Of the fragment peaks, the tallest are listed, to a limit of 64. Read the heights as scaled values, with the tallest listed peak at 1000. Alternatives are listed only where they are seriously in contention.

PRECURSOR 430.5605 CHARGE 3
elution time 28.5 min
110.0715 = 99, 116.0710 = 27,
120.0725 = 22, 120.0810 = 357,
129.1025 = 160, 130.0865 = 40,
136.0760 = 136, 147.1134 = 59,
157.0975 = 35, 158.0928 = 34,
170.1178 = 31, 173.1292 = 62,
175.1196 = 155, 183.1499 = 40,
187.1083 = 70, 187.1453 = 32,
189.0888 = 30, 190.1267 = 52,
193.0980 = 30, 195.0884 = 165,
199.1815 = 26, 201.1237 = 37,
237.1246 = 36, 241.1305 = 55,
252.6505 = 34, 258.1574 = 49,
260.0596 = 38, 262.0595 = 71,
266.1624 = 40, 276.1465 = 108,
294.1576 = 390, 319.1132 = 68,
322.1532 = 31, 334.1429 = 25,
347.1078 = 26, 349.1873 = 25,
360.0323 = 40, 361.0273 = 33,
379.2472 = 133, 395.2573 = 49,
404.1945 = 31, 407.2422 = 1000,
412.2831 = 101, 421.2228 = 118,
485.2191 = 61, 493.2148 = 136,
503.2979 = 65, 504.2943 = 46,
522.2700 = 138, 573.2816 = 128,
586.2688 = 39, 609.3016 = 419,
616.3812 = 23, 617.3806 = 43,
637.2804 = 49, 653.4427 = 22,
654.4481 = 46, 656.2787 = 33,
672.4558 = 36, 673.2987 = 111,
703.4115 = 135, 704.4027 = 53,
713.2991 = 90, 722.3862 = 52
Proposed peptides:
1. HGVIPLSTYM(+15.99)R (prob. 99%)
Mass error: -0.1 ppm; Intensity explained: 63%; Bonds covered: 9 of 10; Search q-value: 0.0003; Protein match: Large ribosomal subunit protein eL21 (RpL21, Q9V9M7); Location: 22-32; Organism: Drosophila melanogaster; Measured neutral mass: 1288.660 Da; Order not shown by the fragments: H1-G2
Fragment annotation: 110.0715 -> H immonium, 129.1025 -> int GV-CO, 136.0760 -> Y immonium, 157.0975 -> int GV, 158.0928 -> y1-NH3, 173.1292 -> int LS-CO, 175.1196 -> y1, 189.0888 -> int ST, 195.0884 -> b2, 201.1237 -> int LS, 252.6505 -> b5++, 258.1574 -> y2-CH4SO, 266.1624 -> a3, 276.1465 -> b3-H2O, 294.1576 -> b3, 322.1532 -> y2, 379.2472 -> a4, 407.2422 -> b4, 421.2228 -> y3-CH4SO, 485.2191 -> y3, 504.2943 -> b5, 522.2700 -> y4-CH4SO, 586.2688 -> y4, 609.3016 -> y5-CH4SO, 617.3806 -> b6, 656.2787 -> y5-NH3, 673.2987 -> y5, 722.3862 -> y6-CH4SO

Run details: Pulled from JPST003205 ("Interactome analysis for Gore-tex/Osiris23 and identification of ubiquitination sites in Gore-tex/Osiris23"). Biological source: Drosophila melanogaster. Conditions of this sample: strain: Schneider 2 (S2) cells; material: cultured cells; medium: Sf-900II serum-free medium. Digested with trypsin.